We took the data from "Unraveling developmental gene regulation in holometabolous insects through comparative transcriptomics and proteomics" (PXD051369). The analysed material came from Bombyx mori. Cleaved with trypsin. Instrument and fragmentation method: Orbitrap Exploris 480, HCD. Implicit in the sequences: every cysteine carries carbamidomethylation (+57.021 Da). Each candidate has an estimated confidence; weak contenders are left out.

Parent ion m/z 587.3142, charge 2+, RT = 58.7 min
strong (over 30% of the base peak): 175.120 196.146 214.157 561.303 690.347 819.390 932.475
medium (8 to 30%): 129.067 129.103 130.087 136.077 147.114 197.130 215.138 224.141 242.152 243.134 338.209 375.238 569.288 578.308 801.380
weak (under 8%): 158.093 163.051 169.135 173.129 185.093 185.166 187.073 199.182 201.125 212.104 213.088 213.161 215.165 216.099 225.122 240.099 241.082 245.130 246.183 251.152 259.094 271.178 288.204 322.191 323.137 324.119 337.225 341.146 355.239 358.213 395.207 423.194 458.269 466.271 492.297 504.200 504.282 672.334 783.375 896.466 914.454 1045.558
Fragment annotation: y1-17 158.093 | int. SL-28 173.129 | y1 175.120 | int. EG 187.073 | int. SL 201.125 | a2 214.157 | b2-18 224.141 | b2-17 225.122 | int. EE-18 241.082 | b2 242.152 | int. LE 243.134 | int. EE 259.094 | y2-17 271.178 | y2 288.204 | b3-18 337.225 | b3-17 338.209 | b3 355.239 | y3-17 358.213 | y3 375.238 | b4-18 466.271 | y4 504.282 | y5 561.303 | prec-18^2 578.308 | y6-18 672.334 | y6 690.347 | y7-18 801.380 | y7 819.390 | y8 932.475 | y9 1045.558
Call: QILEEGESLR, secure
Mods: none | Formula: C49H84N14O19 | Calculated monoisotopic mass: 1172.6037 Da | Intensity explained: 67% | Cleavages seen: 9 of 9 | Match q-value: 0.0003